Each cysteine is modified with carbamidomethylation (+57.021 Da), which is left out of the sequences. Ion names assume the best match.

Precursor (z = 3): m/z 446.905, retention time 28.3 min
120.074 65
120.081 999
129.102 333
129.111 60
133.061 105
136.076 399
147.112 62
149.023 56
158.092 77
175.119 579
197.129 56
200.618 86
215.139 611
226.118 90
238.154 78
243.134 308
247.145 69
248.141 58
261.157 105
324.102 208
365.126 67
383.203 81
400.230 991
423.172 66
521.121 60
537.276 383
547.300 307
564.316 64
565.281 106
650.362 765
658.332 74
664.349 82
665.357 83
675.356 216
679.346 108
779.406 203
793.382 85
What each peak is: y1 +R at 175.12, y3 +PQ at 400.23, y3^2+ at 200.62, y4 +F at 547.30, y5 +Q at 675.36, b4 at 565.28, b5 +V at 664.35, y1-NH3 at 158.09, y3-NH3 at 383.20, y5-NH3 at 658.33, int. PQ at 226.12, int. CY at 324.10, int. CYV at 423.17, immonium F at 120.08, immonium Y at 136.08
Peptide: KICYVQFPQR
Estimated probability: 0.75
Could also be: KLCYVQFPQR (confidence 0.25)
Neutral mass: 1337.693 Da

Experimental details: The sample originates from Arabidopsis thaliana. Sample conditions: material: seedlings; genotype: expressing LTi6b-GFP; treatment: control bait LTi6b-GFP; time: 10 days old; extract: GFP-Trap immunoprecipitation, on-bead trypsin digest. The peptides result from digestion with trypsin. Tandem mass spectra were obtained on Q Exactive by means of HCD fragmentation.